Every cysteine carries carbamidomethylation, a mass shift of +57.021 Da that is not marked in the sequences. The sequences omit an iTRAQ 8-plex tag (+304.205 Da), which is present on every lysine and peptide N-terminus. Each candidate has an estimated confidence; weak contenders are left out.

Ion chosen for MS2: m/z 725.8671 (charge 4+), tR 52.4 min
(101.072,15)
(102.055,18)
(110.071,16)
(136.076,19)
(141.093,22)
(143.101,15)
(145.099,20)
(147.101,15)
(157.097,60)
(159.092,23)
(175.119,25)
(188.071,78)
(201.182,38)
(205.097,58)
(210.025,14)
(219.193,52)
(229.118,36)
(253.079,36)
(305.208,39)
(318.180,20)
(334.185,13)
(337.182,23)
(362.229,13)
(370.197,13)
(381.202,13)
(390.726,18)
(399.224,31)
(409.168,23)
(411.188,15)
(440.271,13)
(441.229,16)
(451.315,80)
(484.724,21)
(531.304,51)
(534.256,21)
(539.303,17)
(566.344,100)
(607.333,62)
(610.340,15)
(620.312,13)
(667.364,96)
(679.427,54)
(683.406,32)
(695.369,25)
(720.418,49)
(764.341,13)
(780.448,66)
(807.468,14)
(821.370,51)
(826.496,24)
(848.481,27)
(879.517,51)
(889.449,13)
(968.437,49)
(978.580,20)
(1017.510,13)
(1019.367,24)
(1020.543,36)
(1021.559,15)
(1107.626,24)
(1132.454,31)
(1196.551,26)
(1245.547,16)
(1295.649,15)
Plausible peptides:
1. GTSGLQGDFQSDSEVDFFIDK (0.99)
PTMs: only the fixed ones | Monoisotopic mass: 2899.4337 Da | Cleavages seen: 9 of 20 | Source protein: Eukaryotic translation initiation factor 3 subunit L (C7M84_009769, A0A3R7PHG7) | Residues: 482-502 | Taxon: Penaeus vannamei
Marked peaks: {"566.344": "y2", "451.315": "y1", "607.333": "b4", "679.427": "y3", "720.418": "b5", "848.481": "b6", "826.496": "y4", "102.055": "Imm-E", "1295.649": "b10", "101.072": "Imm-Q", "362.229": "b1"}

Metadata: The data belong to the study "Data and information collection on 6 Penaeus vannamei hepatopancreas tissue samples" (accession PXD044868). The biological material was derived from Penaeus vannamei. Experimental condition: material: hepatopancreas; treatment: white spot syndrome virus infection; time: 12 h post infection. Proteins were subjected to digestion with trypsin. Measurements were performed with Q Exactive HF as the instrument.